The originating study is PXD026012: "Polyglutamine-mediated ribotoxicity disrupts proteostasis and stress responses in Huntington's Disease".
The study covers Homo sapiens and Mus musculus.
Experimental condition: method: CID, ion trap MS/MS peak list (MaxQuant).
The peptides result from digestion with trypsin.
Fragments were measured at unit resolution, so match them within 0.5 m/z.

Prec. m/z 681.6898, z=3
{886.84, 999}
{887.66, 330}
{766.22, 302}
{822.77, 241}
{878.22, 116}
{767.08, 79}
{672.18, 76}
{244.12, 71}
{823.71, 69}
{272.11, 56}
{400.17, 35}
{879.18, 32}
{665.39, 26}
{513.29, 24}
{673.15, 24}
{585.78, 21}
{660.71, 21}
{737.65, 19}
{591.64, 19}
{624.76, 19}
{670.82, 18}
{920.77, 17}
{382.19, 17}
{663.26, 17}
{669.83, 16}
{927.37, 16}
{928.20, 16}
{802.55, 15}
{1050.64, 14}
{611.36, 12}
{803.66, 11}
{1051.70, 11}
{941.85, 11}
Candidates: {"APGRKGGVVC[Carbamidomethyl]ASLAADWATR": "90%"}
Modified residues: carbamidomethylation on C10; Error: -0.2 ppm; Bond coverage: 1 of 19; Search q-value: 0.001
What each peak is: 822.77 is b9, 823.71 is b9 13C